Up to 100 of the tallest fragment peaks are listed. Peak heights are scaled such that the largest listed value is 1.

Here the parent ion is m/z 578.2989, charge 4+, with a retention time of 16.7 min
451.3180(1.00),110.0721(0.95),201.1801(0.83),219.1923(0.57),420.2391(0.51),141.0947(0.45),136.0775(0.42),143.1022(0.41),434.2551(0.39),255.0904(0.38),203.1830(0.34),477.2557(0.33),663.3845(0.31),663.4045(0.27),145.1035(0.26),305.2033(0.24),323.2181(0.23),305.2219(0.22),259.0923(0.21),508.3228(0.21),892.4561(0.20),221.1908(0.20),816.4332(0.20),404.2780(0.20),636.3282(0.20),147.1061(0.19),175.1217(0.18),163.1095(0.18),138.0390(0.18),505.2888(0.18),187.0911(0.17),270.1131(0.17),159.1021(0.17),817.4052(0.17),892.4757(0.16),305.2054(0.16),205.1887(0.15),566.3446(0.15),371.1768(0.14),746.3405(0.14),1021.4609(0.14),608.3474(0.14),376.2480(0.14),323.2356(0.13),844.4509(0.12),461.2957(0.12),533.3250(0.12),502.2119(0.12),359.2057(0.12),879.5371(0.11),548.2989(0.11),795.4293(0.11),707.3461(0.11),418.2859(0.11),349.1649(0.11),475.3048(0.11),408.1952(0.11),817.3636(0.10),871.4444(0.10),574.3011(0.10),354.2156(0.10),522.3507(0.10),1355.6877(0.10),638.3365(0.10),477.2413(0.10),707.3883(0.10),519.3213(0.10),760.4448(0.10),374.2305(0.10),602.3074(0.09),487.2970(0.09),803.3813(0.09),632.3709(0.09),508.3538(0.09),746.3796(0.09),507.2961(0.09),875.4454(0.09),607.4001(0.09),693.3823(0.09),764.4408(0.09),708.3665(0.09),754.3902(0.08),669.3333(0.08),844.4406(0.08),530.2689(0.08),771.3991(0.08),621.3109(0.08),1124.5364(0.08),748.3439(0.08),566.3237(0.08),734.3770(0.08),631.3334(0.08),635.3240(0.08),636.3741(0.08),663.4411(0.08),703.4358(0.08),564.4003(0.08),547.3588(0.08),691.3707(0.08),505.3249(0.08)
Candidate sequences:
1. [+304.2054]-N[+0.9840]GPGNALTNLDSSTPDK[+304.2054] (85%)
2. another sequence or form (15%)
Mods: an iTRAQ 8-plex tag on the N-terminus, deamidation on N1 and an iTRAQ 8-plex tag on K17 | Elemental formula: C83[13C]14H160N26[15N]2O36 | Calculated mass: 2309.1960 Da | Share of listed intensity explained: 15% | Bond coverage: 8 of 16 | Protein: Peroxidase (Ahy_B04g069825, A0A444ZDN9) | Measured neutral mass: 2309.166 Da | Order not shown by the fragments: P3-G4, N5-L7, T8-S13
Annotated peaks: {"420.2391": "b1+", "451.3180": "y1+", "477.2557": "b2+", "566.3446": "y2+", "631.3334": "b4+", "663.4045": "y3+", "691.3707": "y10++", "764.4408": "y4+", "1355.6877": "b11-NH3+"}

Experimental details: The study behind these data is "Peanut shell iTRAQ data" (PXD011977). The biological source of the sample is Arachis hypogaea. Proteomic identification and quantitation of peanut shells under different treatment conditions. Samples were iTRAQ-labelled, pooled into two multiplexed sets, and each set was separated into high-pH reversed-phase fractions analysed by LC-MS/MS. The sample: run type: fraction series; material: shell; extract: high-pH reversed-phase peptide fraction; itraq channels: mixed treatment conditions. Proteins were subjected to digestion with trypsin. What were the spectra measured on? TripleTOF 5600.